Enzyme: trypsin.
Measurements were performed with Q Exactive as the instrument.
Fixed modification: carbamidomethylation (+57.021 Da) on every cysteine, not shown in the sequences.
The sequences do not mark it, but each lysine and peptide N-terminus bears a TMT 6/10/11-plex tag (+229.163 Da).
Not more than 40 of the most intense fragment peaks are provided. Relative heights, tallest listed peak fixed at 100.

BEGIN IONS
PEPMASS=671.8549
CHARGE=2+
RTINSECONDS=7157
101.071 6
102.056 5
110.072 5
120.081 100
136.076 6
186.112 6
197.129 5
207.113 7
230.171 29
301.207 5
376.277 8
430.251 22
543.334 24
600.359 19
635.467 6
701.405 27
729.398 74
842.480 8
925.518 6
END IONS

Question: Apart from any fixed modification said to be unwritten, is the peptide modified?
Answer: No, nothing to report.

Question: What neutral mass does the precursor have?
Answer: Evaluating 2 × (m/z − 1.00728) gives 1341.695 Da.

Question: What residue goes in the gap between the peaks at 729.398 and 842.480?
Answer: The two peaks differ by 113.082; this matches leucine or isoleucine (L/I), residue mass 113.084.

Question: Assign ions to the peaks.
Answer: [(301.207, "b_1 +A"), (430.251, "b_2 +E"), (543.334, "b_3 +L"), (600.359, "b_4 +G"), (729.398, "b_5 +E"), (842.480, "b_6 +L"), (925.518, "b_7-H2O"), (701.405, "a_5"), (102.056, "imm(E)"), (120.081, "imm(F)"), (230.171, "cleaved tag")]

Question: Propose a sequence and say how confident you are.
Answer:
1. AELGELTSFF | 0.99

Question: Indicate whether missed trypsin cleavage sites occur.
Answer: Count: 0.